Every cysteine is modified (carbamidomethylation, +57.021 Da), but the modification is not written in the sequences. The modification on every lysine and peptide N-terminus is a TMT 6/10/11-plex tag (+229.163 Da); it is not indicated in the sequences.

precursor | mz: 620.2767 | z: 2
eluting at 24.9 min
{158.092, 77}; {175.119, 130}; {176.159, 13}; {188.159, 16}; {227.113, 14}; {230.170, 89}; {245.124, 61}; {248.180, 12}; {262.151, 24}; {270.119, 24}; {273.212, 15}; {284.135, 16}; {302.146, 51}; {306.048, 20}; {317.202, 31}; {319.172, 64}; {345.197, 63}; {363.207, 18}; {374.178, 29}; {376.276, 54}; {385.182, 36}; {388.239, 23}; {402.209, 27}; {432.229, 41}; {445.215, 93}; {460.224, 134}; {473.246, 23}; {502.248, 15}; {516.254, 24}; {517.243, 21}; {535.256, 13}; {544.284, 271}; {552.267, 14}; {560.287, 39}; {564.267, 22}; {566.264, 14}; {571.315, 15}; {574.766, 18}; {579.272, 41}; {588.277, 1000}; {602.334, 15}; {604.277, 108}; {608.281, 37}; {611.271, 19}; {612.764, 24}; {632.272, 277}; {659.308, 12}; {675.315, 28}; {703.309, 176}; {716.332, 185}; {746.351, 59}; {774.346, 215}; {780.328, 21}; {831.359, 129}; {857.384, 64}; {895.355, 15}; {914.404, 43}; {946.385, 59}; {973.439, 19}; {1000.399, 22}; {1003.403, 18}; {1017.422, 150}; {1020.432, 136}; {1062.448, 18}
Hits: {"DDGDAAM(ox)GSR": "99%"}
Molecular formula: C44[13C]4H79N14[15N]O21S
Explained intensity: 77%
Backbone bonds with an ion: 9 of 9
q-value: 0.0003
Source protein: Enhancer of mRNA-decapping protein 4 (EDC4, Q6P2E9)
Neutral mass: 1238.539 Da
Residues the ladder does not order: none
Peak assignments:
175.119: y(1) +R
262.151: y(2) +S
319.172: y(3) +G
608.281: y(6) +AAM(ox)
780.328: y(8) +GD
895.355: y(9) +D
345.197: b(1) +D
460.224: b(2) +D
517.243: b(3) +G
632.272: b(4) +D
703.309: b(5) +A
774.346: b(6) +A
158.092: y(1)-NH3
245.124: y(2)-NH3
302.146: y(3)-NH3
402.209: y(4)-CH4SO
473.246: y(5)-CH4SO
544.284: y(6)-CH4SO
659.308: y(7)-CH4SO
716.332: y(8)-CH4SO
831.359: y(9)-CH4SO
857.384: b(7)-CH4SO
914.404: b(8)-CH4SO
317.202: a(1)
432.229: a(2)
604.277: a(4)
675.315: a(5)
746.351: a(6)
588.277: prec-CH4SO++
611.271: prec-H2O++
230.170: cleaved tag

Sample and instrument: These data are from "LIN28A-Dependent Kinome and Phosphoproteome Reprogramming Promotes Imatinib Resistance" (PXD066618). The sample comes from Homo sapiens. Sample conditions: material: cells; medium: IMDM with GlutaMAX and 10% fetal bovine serum; extract: pSer/pThr phosphopeptides (Ti4+-IMAC). The protease used was trypsin. Data were collected with HCD fragmentation on Q Exactive Plus.